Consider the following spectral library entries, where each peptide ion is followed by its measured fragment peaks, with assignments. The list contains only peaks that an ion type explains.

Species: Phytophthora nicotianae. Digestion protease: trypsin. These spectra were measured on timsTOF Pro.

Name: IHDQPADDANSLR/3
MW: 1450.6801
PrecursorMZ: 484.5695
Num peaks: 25
236.630 24 y_4-NH3(2+)
287.635 20 b_5-NH3(2+)
358.211 23 y_3-NH3
366.181 66 b_3
375.237 29 y_3
431.211 21 y_8(2+)
446.690 20 b_8(2+)
471.269 13 y_4-H2O
476.222 24 b_4-H2O
479.733 16 y_9(2+)
489.278 373 y_4
494.238 846 b_4
560.316 194 y_5
573.746 22 b_11-H2O(2+)
645.308 42 b_6-NH3
657.336 14 y_6-H2O
662.329 79 b_6
675.345 549 y_6
772.367 257 y_7-H2O
777.353 69 b_7
790.372 999 y_7
843.400 25 y_8-H2O
861.403 53 y_8
874.379 63 b_8-H2O
892.380 102 b_8
Probability: 0.99

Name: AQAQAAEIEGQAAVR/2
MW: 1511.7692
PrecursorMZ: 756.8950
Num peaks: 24
342.181 91 int(AQAA)
382.178 91 b_4-NH3
416.261 41 y_4
470.245 364 b_5
513.278 84 y_10-H2O(2+)
541.277 203 b_6
601.341 452 y_6
612.813 51 y_12-H2O(2+)
657.332 479 y_13(2+)
670.313 195 b_7
712.870 94 y_14-NH3(2+)
730.393 999 y_7
747.898 47 precursor-H2O(2+)
748.388 118 precursor-NH3(2+)
766.383 68 b_8-NH3
783.400 259 b_8
843.467 694 y_8
972.517 315 y_9
1043.551 444 y_10
1097.529 34 b_11
1114.590 522 y_11
1239.597 62 b_13
1242.650 237 y_12
1313.690 146 y_13
Probability: 0.99